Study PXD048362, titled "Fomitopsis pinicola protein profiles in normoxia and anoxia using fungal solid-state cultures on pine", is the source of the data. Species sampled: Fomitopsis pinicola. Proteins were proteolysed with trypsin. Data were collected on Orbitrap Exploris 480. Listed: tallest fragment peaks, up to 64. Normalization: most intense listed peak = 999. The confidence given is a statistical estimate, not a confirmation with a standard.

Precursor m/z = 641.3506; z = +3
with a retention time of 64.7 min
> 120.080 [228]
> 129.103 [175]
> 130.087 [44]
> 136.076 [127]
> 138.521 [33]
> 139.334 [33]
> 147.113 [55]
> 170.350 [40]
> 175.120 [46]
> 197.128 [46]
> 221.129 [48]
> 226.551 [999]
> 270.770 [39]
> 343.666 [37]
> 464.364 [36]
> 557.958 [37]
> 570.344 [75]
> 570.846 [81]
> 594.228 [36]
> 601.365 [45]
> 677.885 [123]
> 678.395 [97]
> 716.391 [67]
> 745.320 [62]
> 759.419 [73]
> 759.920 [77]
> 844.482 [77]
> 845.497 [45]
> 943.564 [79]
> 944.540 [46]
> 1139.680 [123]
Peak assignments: y1 at 175.120 | y5 at 601.365 | y6 at 716.391 | y7 at 844.482 | y8 at 943.564 | y10 at 1139.680 | y10++ at 570.344 | y13++ at 677.885 | y14++ at 759.419 | a2 at 129.103 | imm. F at 120.080 | imm. Y at 136.076 | y10++ iso1 at 570.846 | y14++ iso1 at 759.920
Leading candidate: VGTFYGGTPVVKDAELLR
Conf.: high
Lower-ranked matches: none found
Monoisotopic mass: 1921.0309 Da
Precursor error: -0.5 ppm
Matched intensity: 45%
Bond coverage: 8 of 17
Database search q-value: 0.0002
Protein match: ATP-dependent RNA helicase SUB2 (FOMPIDRAFT_160980, S8E4A4)
Position in protein: 157-174
Precursor neutral mass: 1921.030 Da
Order not shown by the fragments: V1-F4, G6-T8, P9-V10, A14-L17